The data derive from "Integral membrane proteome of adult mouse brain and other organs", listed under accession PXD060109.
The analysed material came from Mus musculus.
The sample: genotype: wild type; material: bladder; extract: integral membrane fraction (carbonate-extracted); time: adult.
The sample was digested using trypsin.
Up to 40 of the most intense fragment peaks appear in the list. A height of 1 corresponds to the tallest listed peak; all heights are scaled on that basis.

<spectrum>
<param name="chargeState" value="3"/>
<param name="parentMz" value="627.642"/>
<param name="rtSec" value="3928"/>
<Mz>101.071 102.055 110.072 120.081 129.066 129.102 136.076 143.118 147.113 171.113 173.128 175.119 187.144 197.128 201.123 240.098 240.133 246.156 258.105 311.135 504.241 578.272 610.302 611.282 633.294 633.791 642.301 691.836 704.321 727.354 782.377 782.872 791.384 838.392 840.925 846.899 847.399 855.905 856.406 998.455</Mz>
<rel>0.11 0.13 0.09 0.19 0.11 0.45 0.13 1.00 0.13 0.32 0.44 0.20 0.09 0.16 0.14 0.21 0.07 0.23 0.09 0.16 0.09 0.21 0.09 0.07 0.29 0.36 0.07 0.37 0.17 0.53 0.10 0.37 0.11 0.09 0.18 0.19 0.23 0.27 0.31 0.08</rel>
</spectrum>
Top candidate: GIEQAVQSH(cam)AVAEEEAR
Certainty: favoured
Could also be: none
Neutral mass: 1879.904 Da
Annotated peaks: 143.118: a2 | 727.354: y13^2+ | 691.836: y12^2+ | 782.872: y14-NH3^2+ | 633.791: y11-NH3^2+ | 171.113: b2 | 856.406: y15^2+ M+1 | 855.905: y15^2+ | 246.156: y2 | 847.399: y15-NH3^2+ | 578.272: y10^2+ | 175.119: y1 | 846.899: y15-H2O^2+ | 704.321: y6 | 102.055: imm E | 791.384: y14^2+ | 101.071: imm Q | 782.377: y14-H2O^2+ | 504.241: y4 | 110.072: imm H | 642.301: y11^2+